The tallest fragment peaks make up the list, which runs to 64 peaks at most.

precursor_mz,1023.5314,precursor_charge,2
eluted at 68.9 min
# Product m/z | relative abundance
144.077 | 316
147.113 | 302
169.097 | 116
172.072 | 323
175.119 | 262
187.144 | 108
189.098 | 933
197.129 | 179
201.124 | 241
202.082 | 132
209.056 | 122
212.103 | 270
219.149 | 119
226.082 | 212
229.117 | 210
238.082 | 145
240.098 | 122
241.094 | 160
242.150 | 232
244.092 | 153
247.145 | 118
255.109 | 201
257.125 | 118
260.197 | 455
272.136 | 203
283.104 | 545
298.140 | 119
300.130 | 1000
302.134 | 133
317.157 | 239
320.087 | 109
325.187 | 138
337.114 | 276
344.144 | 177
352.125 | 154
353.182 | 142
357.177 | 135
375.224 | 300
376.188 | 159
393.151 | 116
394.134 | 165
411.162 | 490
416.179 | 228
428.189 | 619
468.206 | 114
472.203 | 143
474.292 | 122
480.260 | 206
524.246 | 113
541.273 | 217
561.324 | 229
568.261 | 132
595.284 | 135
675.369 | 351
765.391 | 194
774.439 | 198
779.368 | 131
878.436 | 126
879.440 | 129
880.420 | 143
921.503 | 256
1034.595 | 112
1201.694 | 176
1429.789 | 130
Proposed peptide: [Carbamidomethyl]-NQQLQDLDLFVNSVDLK [tentative, 45%]; else [Carbamidomethyl]-NQQLQDLDIFVNSVDIK [tentative, 45%]
The I/L forms fit the peaks equally well.
Peak assignments (best match): a1 (144.08), y1 (147.11), b1 (172.07), int(DL-CO) (201.12), int(NS) (202.08), int(FV-CO) (219.15), int(DL) (229.12), int(QL) (242.15), int(QD) (244.09), int(FV) (247.15), int(QQ) (257.13), y2 (260.20), a2 (272.14), b2-NH3 (283.10), b2 (300.13), int(SVD) (302.13), int(DLD) (344.14), int(LQD) (357.18), y3 (375.22), int(DLF) (376.19), b3-NH3 (411.16), int(NSVD) (416.18), b3 (428.19), int(QDLD) (472.20), y4 (474.29), b4-NH3 (524.25), b4 (541.27), y5 (561.32), y6 (675.37), y7 (774.44), b7-H2O (879.44), b7-NH3 (880.42), y8 (921.50), y9 (1034.60)

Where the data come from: Cleaved with trypsin. Method used for fragmentation: HCD.